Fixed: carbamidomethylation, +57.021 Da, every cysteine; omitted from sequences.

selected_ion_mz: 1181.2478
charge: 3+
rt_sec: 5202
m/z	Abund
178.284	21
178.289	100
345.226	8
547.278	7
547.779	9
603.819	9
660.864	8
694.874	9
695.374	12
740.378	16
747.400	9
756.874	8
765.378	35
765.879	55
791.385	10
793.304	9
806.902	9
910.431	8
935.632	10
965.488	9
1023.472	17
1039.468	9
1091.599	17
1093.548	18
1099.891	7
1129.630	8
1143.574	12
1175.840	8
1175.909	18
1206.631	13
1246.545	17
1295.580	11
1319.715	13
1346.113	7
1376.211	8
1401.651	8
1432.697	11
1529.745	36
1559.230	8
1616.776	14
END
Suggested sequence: DMIQNHLLQILCMIAMSPPSDLSADSIRDEK - probable
PTMs: only the fixed ones | Matched intensity: 41% | Cleavages seen: 9 of 30 | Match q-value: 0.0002 | Protein: Glucose-6-phosphate 1-dehydrogenase (zwf, Q8XCJ6) | Organism: Escherichia coli | Observed mass: 3540.722 Da | Order not shown by the fragments: D1-L8, M13-M16, P19-D25, S26-K31
Annotation: 603.82 (b10++), 740.38 (b12++), 747.40 (y6), 765.38 (y14++), 765.88 (y14++ isotope), 965.49 (b8), 1023.47 (y19-NH3++), 1093.55 (b9), 1206.63 (b10), 1319.72 (b11), 1432.70 (y13), 1529.75 (y14), 1616.78 (y15)

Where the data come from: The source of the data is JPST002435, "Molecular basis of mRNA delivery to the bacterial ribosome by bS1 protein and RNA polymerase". The material is from Escherichia coli. Recorded for this sample: fraction: peptide SEC fraction 6. Protein digestion was performed with trypsin. Instrument: Orbitrap Fusion Lumos; fragmentation: HCD.